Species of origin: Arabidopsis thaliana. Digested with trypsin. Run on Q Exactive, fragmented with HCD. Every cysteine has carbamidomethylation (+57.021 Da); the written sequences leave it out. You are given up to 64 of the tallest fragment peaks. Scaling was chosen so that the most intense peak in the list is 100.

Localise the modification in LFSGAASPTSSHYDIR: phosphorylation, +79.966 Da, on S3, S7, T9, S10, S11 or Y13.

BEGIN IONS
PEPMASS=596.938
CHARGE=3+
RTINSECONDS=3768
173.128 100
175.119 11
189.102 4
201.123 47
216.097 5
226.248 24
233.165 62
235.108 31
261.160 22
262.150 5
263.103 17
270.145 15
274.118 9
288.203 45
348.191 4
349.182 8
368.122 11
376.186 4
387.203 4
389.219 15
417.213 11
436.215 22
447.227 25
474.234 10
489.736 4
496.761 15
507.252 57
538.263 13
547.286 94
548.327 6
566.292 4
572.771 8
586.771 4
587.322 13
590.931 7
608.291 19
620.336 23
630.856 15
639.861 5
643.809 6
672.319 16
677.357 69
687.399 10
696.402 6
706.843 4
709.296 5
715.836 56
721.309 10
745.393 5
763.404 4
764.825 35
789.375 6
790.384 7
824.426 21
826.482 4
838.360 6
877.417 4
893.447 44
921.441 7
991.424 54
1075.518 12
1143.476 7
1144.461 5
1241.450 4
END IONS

A fit to y8++ at 489.736, y9++ at 538.263 and y9 at 1075.518 is obtained with S7 and not with T9. Ion evidence (y8++ at 489.736, y9++ at 538.263 and y9 at 1075.518) fits S7, not S10. Fits S7, not S3: b3 at 348.191, b6 at 547.286 and y13++ at 721.309. The site is S7, that is, LFSGAAS(ph)PTSSHYDIR.

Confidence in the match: 0.99
Identified fragments: y1 = 175.119, y2 = 288.203, y4 = 566.292, y6 = 790.384, y7 = 877.417, y8++ = 489.736, y9 = 1075.518, y9++ = 538.263, y13++ = 721.309, y14++ = 764.825, y15++ = 838.360, b2 = 261.160, b3 = 348.191, b6 = 547.286, y10-H3PO4++ = 572.771, y11-H3PO4++ = 608.291, y12-H3PO4++ = 643.809, y13-H3PO4++ = 672.319, y14-H3PO4++ = 715.836, y15-H3PO4++ = 789.375, b4-H2O = 387.203, a2 = 233.165, parent-H2O+++ = 590.931, int SGA = 216.097